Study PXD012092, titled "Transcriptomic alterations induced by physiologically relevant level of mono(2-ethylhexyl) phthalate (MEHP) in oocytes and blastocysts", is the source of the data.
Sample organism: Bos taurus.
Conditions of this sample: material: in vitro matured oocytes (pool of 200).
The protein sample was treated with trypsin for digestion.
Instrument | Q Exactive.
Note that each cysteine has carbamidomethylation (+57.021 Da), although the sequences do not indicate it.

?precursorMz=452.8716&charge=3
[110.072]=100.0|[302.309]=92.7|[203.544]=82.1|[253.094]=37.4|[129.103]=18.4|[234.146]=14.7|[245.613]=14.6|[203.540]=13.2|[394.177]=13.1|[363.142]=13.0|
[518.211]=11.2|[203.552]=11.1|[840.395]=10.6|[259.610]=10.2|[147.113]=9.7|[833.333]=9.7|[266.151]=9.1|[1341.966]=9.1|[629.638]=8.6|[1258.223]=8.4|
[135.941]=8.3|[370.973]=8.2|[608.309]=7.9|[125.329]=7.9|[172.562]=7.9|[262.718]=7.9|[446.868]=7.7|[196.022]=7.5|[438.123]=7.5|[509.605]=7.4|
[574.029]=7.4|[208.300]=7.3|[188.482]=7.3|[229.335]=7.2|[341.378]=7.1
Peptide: HDQHSGSTICSK (prob. 99%)
PTMs: only the fixed ones
Elemental formula: C53H85N19O21S
Calculated monoisotopic mass: 1355.5888 Da
Bond coverage: 6 of 11
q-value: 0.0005
Order not fixed by the main ion series: H1-D2, Q3-H4, S5-S7, T8-I9
Fragment matches:
y1	147.113
y2	234.146
y3	394.177
y5	608.309
b2	253.094
b4	518.211
b4²⁺	259.610
y1-H2O	129.103
b3-H2O	363.142
prec-H2O³⁺	446.868
immonium H	110.072